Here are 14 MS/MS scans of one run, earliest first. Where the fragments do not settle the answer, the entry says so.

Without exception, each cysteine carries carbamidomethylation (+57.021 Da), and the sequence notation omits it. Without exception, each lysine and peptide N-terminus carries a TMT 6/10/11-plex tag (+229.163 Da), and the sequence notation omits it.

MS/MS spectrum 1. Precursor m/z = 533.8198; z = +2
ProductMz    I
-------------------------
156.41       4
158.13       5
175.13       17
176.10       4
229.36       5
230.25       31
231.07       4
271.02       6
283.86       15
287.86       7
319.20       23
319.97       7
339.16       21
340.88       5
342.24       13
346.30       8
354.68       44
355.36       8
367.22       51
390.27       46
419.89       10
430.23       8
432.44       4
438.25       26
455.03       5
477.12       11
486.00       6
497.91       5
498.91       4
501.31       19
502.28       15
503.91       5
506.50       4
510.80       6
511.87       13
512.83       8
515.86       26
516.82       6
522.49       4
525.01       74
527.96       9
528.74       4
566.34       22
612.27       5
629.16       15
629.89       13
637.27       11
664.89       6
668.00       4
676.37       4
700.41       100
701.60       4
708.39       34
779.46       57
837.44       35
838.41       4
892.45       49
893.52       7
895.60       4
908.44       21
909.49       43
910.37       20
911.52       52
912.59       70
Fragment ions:
y1	175.13
y4	430.23
y5	501.31
y7	700.41
b1	367.22
b2	438.25
b3	566.34
b4	637.27
b4^2	319.20
b5	708.39
b5^2	354.68
b6	779.46
b6^2	390.27
b7	892.45
y1-NH3	158.13
y3-NH3	342.24
y6-NH3	612.27
a1	339.16
p-H2O^2	525.01
y7 isotope	701.60
b7 isotope	893.52
Top hit: HAQAAALR
Conf.: 0.99
Competing matches: nothing close
Monoisotopic mass: 1065.6246 Da
Explained intensity: 54%
Protein match: EF hand protein (PAPYR_4565, A0ABQ8UJW3)
Species: Paratrimastix pyriformis

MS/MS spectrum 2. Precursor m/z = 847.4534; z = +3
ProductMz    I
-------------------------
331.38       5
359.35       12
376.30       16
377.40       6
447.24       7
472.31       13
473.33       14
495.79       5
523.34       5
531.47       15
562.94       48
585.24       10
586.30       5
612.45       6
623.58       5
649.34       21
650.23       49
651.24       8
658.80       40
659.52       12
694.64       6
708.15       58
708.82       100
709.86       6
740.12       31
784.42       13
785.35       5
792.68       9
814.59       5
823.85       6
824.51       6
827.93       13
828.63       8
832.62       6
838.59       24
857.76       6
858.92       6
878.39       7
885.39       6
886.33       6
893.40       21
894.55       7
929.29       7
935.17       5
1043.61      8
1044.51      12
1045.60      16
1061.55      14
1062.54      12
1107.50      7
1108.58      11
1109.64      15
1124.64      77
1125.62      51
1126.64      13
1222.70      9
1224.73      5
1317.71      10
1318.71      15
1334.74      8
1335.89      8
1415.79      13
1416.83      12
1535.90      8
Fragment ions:
y7	784.42
y8	885.39
y11	1124.64
y11^2	562.94
y12^2	612.45
y15^2	740.12
y17^2	823.85
b7	893.40
b7^2	447.24
b8^2	495.79
b9	1061.55
b9^2	531.47
b12^2	658.80
b13	1415.79
b13^2	708.82
b15^2	792.68
b16^2	827.93
b17^2	878.39
y11-NH3	1107.50
b9-NH3	1044.51
y7 isotope	785.35
b7 isotope	894.55
y11 isotope	1125.62
b13 isotope	1416.83
Top hit: HSAPAEAPAPSAVPAATPEALAQR isolated at M+1
Conf.: 0.90
Competing matches: nothing close
Monoisotopic mass: 2538.3393 Da
Explained intensity: 53%
Protein match: Translation initiation factor 4E (PAPYR_155, A0ABQ8UZE5)
Species: Paratrimastix pyriformis

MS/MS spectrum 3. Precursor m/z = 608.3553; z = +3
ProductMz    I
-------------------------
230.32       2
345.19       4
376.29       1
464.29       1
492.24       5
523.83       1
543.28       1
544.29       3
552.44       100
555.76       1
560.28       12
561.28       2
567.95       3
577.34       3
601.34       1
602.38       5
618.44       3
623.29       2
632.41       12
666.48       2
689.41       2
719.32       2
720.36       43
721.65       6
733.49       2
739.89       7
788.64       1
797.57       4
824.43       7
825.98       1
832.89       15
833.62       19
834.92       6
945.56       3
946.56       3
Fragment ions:
y1	376.29
y3	560.28
y4	689.41
y6^2	552.44
y8^2	666.48
y9^2	739.89
b1	345.19
b2	492.24
b4	720.36
b6^2	567.95
b7^2	632.41
a3	577.34
p-H2O^3	602.38
y3 isotope	561.28
Top hit: DFLN[Deamidated]GKEPSK
Conf.: 0.98
Competing matches: nothing close
Monoisotopic mass: 1822.0445 Da
Explained intensity: 70%
Protein match: Luminal-binding protein 4 (PAPYR_3039, A0ABQ8UTB7)
Species: Paratrimastix pyriformis

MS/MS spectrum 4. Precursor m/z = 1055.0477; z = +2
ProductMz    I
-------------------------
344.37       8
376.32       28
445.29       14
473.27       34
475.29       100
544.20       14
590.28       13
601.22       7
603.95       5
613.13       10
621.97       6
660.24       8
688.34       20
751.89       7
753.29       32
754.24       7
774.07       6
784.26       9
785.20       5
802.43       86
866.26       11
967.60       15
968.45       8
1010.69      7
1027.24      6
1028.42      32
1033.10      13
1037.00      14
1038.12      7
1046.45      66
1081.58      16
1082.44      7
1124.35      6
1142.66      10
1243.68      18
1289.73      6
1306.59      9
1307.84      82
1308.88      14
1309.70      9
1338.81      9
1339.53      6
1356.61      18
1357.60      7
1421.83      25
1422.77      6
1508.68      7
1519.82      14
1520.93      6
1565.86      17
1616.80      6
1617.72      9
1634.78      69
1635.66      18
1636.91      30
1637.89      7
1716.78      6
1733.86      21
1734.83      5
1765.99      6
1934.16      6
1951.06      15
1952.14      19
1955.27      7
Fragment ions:
y1	376.32
y2	475.29
y3	590.28
y4	753.29
y6	967.60
y7	1081.58
y9	1307.84
y10	1421.83
y11	1508.68
y12	1565.86
y13	1636.91
y14	1765.99
b1	344.37
b2	473.27
b3	544.20
b4	601.22
b5	688.34
b6	802.43
b8	1028.42
b9	1142.66
b10	1243.68
b11	1356.61
b12	1519.82
b13	1634.78
b14	1733.86
y9-H2O	1289.73
b11-H2O	1338.81
b11-NH3	1339.53
b13-H2O	1616.80
b13-NH3	1617.72
b14-NH3	1716.78
a2	445.29
a5	660.24
p-H2O^2	1046.45
y4 isotope	754.24
y6 isotope	968.45
y7 isotope	1082.44
y9 isotope	1308.88
b11 isotope	1357.60
y10 isotope	1422.77
b12 isotope	1520.93
b13 isotope	1635.66
y13 isotope	1637.89
b14 isotope	1734.83
Top hit: NQ[Deamidated]AGSNPENTIYDVK
Conf.: 0.95
Competing matches: nothing close
Monoisotopic mass: 2108.0792 Da
Explained intensity: 84%
Protein match: Luminal-binding protein 4 (PAPYR_3039, A0ABQ8UTB7)
Species: Paratrimastix pyriformis

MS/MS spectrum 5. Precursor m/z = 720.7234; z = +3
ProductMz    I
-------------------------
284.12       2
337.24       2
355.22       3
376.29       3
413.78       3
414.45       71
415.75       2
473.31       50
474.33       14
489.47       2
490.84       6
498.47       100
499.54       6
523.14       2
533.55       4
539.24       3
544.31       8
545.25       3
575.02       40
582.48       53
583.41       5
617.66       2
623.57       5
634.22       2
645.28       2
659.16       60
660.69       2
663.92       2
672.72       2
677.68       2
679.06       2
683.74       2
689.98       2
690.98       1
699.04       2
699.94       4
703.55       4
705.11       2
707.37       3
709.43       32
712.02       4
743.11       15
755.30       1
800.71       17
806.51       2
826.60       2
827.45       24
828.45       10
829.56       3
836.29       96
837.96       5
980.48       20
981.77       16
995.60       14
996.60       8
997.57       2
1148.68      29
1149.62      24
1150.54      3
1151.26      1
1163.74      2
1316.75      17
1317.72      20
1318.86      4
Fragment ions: none
Top hit: unidentified

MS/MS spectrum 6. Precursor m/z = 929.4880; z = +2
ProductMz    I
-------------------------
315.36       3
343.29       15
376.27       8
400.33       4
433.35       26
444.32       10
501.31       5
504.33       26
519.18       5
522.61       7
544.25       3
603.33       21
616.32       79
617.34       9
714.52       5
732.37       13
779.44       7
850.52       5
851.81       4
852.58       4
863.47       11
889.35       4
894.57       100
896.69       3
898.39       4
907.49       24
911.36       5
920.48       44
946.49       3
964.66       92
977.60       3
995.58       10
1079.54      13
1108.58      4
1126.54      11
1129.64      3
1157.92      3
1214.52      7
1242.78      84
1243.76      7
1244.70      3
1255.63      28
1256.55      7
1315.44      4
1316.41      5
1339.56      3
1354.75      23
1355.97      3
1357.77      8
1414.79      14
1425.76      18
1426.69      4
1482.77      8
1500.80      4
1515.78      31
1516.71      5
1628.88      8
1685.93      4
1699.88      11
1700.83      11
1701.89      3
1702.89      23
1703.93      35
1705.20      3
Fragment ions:
y1	376.27
y2	433.35
y3	504.33
y4	603.33
y5	732.37
y6	863.47
y7	964.66
y8	1079.54
y9	1242.78
y10	1357.77
y11	1414.79
y12	1515.78
b1	343.29
b2	444.32
b3	501.31
b4	616.32
b5	779.44
b6	894.57
b7	995.58
b8	1126.54
b9	1255.63
b10	1354.75
b11	1425.76
b12	1482.77
y5-H2O	714.52
y7-H2O	946.49
y10-H2O	1339.56
b7-H2O	977.60
b8-H2O	1108.58
a1	315.36
p-H2O^2	920.48
b4 isotope	617.34
y9 isotope	1243.76
b9 isotope	1256.55
b11 isotope	1426.69
y12 isotope	1516.71
Top hit: LTGDYDTMQ[Deamidated]VAGK
Conf.: 0.99
Competing matches: nothing close
Monoisotopic mass: 1856.9596 Da
Explained intensity: 79%
Protein match: 60S ribosomal protein L25 (PAPYR_9730, A0ABQ8UET1)
Species: Paratrimastix pyriformis

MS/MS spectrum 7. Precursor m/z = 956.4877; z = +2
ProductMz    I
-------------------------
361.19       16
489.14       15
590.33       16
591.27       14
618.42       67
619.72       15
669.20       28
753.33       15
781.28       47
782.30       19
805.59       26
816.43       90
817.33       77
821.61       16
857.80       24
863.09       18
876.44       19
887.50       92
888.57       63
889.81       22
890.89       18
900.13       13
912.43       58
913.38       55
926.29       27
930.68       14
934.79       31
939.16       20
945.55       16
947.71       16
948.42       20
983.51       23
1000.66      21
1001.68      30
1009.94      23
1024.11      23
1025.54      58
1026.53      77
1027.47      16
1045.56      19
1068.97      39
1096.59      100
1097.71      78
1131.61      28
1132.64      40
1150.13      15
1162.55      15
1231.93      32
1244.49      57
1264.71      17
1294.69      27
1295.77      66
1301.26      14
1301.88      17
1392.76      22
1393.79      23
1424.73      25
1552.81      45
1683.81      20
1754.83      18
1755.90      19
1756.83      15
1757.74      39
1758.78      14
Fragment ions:
y8	816.43
y9	887.50
y10	1000.66
y11	1131.61
y12	1294.69
b1	361.19
b2	489.14
b3	618.42
b4	781.28
b5	912.43
b6	1025.54
b7	1096.59
b9	1264.71
b11	1392.76
y10-NH3	983.51
a3	590.33
a4	753.33
p-H2O^2	947.71
b4 isotope	782.30
y9 isotope	888.57
b7 isotope	1097.71
b11 isotope	1393.79
Top hit: MQEYMIAPAGAPTFR
Conf.: 0.99
Competing matches: nothing close
Monoisotopic mass: 1910.9586 Da
Explained intensity: 44%
Protein match: phosphopyruvate hydratase (PAPYR_1396, A0SNX4)
Species: Paratrimastix pyriformis

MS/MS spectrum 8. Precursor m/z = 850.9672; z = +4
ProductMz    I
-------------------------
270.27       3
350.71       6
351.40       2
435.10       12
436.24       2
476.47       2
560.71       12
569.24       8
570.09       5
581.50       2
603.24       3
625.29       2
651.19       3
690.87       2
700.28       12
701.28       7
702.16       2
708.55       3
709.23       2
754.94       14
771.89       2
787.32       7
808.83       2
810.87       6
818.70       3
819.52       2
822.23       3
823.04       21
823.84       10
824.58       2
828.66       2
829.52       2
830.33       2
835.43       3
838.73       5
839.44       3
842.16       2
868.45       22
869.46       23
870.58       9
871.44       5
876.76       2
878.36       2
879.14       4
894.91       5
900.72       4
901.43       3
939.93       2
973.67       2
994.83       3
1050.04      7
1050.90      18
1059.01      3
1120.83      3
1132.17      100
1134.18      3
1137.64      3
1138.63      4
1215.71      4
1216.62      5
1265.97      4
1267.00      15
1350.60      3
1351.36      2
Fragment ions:
y5	603.24
y6	700.28
y6^2	350.71
y8	868.45
y8^2	435.10
y11	1137.64
b11^2	708.55
b21^2	1265.97
y6 isotope	701.28
Top hit: LLQAIRPPEPAPMPPPYYPATPAPPPAYR isolated at M+3
Conf.: 0.70
Competing matches: LLQ[Deamidated]AIRPPEPAPMPPPYYPATPAPPPAYR isolated at M+2, 0.15
Protein match: Uncharacterized protein (PAPYR_1132, A0ABQ8UY32)
Species: Paratrimastix pyriformis

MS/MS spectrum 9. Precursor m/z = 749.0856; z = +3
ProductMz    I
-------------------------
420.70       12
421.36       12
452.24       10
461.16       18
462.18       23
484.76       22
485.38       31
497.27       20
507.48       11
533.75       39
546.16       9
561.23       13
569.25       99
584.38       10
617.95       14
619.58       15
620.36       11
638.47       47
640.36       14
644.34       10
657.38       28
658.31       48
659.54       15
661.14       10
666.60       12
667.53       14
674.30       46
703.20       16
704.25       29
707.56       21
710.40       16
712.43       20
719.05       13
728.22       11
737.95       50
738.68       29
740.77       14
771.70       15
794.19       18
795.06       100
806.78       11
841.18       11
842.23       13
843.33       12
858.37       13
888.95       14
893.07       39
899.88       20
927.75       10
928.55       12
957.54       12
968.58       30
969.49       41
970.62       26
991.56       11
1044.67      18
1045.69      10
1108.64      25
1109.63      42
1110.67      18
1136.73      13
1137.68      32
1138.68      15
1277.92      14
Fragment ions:
y5	461.16
y7	657.38
y12	1108.64
b3	497.27
b4	584.38
b5	712.43
b7	969.49
b7^2	485.38
b9	1137.68
b10^2	617.95
b11^2	674.30
b12^2	703.20
b13^2	738.68
b14^2	795.06
b16^2	893.07
b17^2	928.55
b18^2	957.54
y7-NH3	640.36
b19-H2O^2	991.56
a9	1109.63
b7 isotope	970.62
b9 isotope	1138.68
Top hit: GPLSQQQ[Deamidated]PAPIGALPVAGSQV
Conf.: 0.70
Competing matches: GPLSQQ[Deamidated]QPAPIGALPVAGSQV, 0.15; none of these, 0.15
Protein match: Uncharacterized protein (PAPYR_6386, A0ABQ8UGT3)
Species: Paratrimastix pyriformis

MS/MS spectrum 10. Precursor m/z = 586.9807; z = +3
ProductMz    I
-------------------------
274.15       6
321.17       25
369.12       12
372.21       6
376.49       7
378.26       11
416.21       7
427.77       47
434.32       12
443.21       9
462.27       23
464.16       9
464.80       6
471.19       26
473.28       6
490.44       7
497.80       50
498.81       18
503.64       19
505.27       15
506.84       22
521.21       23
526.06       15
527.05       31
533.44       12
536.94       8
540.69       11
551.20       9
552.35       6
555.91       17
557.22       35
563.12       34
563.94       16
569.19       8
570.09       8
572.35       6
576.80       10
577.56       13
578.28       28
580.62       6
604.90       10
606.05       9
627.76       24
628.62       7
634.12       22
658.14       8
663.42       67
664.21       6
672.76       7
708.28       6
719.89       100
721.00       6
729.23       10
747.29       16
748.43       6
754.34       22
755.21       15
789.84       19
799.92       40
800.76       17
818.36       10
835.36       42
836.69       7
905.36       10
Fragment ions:
y3	321.17
y4	434.32
y5	505.27
y6	634.12
y7	747.29
y8	818.36
y9	905.36
b2	372.21
b3	443.21
b8^2	427.77
b9^2	471.19
b10^2	506.84
b11^2	563.12
b12^2	627.76
b13^2	663.42
b14^2	719.89
b15^2	799.92
b16^2	835.36
y4-H2O	416.21
y7-H2O	729.23
b9-H2O^2	462.27
b10-H2O^2	497.80
y7 isotope	748.43
Top hit: AAAPGSAVSALEAICAA
Conf.: 0.90
Competing matches: nothing close
Monoisotopic mass: 1757.9185 Da
Explained intensity: 55%
Protein match: Highly reducing polyketide synthase sdnO (PAPYR_8743, A0ABQ8UFG9)
Species: Paratrimastix pyriformis

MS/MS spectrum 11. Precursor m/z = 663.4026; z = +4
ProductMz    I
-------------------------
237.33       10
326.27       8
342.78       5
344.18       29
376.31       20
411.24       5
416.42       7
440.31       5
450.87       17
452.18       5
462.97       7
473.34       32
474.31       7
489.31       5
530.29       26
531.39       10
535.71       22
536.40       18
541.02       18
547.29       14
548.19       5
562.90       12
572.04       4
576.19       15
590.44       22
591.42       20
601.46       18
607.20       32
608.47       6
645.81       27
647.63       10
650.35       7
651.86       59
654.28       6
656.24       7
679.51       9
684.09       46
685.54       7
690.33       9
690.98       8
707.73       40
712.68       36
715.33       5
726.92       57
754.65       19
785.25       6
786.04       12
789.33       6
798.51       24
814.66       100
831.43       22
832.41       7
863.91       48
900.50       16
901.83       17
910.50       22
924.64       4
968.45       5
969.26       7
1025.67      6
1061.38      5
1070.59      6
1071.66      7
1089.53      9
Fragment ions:
y1	376.31
y2	473.34
y2^2	237.33
y3	530.29
y4	601.46
y7	924.64
y7^2	462.97
y9^2	590.44
y11^2	690.33
y12^2	754.65
y15^3	607.20
b6	831.43
b11^2	679.51
b14^2	863.91
b19^2	1089.53
b12-H2O^2	726.92
a7	900.50
y8^2 or y13^3	541.02
b7-H2O or y15^2	910.50
y2 isotope	474.31
y3 isotope	531.39
b6 isotope	832.41
Top hit: TNPAAFPTLQSLVRPLIAGPK isolated at M+1
Conf.: 0.95
Competing matches: nothing close
Monoisotopic mass: 2648.5783 Da
Explained intensity: 39%
Protein match: Glycolipid transfer protein (PAPYR_5931, A0ABQ8UIY4)
Species: Paratrimastix pyriformis

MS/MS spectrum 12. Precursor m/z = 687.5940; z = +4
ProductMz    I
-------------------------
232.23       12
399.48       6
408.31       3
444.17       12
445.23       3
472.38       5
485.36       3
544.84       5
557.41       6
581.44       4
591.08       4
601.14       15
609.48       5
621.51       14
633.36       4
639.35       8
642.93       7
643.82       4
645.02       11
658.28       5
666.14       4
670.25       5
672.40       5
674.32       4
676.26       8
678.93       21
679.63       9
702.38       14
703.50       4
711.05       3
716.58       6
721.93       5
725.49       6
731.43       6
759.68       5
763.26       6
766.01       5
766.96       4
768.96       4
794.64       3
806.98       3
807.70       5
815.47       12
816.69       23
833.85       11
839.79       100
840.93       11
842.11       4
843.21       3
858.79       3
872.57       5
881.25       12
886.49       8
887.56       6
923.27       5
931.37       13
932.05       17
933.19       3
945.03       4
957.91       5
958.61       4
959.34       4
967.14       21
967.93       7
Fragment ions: none
Top hit: no peptide assigned

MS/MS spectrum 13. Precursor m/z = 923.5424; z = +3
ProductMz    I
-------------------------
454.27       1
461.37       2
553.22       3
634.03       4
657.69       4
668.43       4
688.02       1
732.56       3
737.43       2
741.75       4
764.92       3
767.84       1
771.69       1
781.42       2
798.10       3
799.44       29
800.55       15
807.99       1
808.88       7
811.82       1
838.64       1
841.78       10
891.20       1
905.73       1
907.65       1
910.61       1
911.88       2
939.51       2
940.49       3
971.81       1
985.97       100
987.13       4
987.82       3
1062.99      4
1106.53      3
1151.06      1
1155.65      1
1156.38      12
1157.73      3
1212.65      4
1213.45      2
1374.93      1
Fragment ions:
y8	799.44
b5	737.43
b12^2	741.75
b14^2	985.97
b17^2	1106.53
b19^2	1212.65
b12-H2O^2	732.56
b13-H2O^2	798.10
y8 isotope	800.55
Top hit: APILITTPMVQSMKPGSVIVDL
Conf.: 0.90
Competing matches: nothing close
Monoisotopic mass: 2767.5997 Da
Explained intensity: 64%
Protein match: NAD(P) transhydrogenase, mitochondrial (PAPYR_8461, B0F474)
Species: Paratrimastix pyriformis

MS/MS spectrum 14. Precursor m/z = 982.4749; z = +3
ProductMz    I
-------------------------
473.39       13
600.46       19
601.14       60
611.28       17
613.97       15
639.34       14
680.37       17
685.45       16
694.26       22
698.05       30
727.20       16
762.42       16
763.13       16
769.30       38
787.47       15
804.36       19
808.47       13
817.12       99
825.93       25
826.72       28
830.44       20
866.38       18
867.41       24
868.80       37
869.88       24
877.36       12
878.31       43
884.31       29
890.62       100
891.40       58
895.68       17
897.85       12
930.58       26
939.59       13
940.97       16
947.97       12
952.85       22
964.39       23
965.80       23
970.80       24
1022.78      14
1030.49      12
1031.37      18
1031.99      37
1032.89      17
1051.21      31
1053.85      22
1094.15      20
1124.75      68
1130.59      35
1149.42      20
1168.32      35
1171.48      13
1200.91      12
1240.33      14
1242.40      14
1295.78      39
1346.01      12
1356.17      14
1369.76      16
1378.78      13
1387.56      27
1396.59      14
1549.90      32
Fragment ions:
y5	611.28
y8	884.31
y11	1295.78
y12	1396.59
b6	769.30
b7	868.80
b8	939.59
b10^2	601.14
b12^2	694.26
b13	1549.90
b14^2	825.93
b17^2	1031.99
b19^2	1124.75
b20^2	1168.32
y6-H2O	680.37
y8-H2O	866.38
y8-NH3	867.41
b5-NH3	639.34
b14-H2O^2	817.12
b15-H2O^2	890.62
b17-H2O^2	1022.78
b18-H2O^2	1051.21
b7 isotope	869.88
Top hit: VAAANIVANFADYTFYTGESYEQTA
Conf.: 0.90
Competing matches: nothing close
Monoisotopic mass: 2944.3970 Da
Explained intensity: 50%
Protein match: Cytoplasmic protein (PAPYR_130, A0ABQ8UXS9)
Species: Paratrimastix pyriformis

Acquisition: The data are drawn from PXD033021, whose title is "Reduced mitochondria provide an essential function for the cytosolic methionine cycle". The origin of the sample is Paratrimastix pyriformis. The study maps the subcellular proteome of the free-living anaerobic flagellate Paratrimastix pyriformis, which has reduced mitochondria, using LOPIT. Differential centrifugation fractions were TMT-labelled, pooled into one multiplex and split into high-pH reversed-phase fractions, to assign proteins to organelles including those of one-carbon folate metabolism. Sample details: material: cells; tmt channels: differential centrifugation subcellular fractions (LOPIT). Digestion: trypsin. Data were collected with CID fragmentation on Orbitrap Fusion. Fragment m/z values are accurate only to about 0.5.